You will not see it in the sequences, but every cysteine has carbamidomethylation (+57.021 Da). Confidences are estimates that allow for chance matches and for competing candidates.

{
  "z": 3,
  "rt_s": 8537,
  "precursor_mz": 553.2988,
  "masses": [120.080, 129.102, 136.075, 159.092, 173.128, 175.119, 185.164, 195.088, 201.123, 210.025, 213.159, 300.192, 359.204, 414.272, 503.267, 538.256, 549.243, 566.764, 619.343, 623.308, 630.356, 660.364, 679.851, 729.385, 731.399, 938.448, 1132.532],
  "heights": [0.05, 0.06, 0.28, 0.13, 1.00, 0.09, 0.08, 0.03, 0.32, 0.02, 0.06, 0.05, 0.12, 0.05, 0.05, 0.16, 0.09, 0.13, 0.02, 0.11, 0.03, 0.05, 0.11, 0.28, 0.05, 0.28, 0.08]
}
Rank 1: SIVLIGHGSGAYWAAR
Probability correct: 0.99
PTMs: none
Chemical formula: C76H116N22O20
Error: +0.6 ppm
Explained intensity: 86%
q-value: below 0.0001
Protein match: Hydrolase or acyltransferase (PP_0408, Q88QT0)
Species: Pseudomonas putida
Neutral mass: 1656.875 Da
Interpreted peaks:
136.075: immonium Y
159.092: immonium W
173.128: a2
175.119: y1
185.164: IV-CO internal
195.088: GH internal
201.123: b2
213.159: IV internal
300.192: b3
503.267: y4
538.256: y10^2
566.764: y11^2
623.308: y12^2
679.851: y13^2
729.385: y14^2
938.448: y9
1132.532: y11

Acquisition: The sample is from Pseudomonas putida KT2440. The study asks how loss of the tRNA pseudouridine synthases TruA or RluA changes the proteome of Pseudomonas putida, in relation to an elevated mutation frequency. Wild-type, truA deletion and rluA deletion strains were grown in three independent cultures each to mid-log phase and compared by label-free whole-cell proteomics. Recorded for this sample: strain: PaW85 (KT2440 isogenic); material: whole cells; genotype: wild type; medium: M9 glucose + casamino acids; time: mid-log phase. The sample was digested using trypsin. The mass spectrometer used for acquisition was LTQ Orbitrap XL.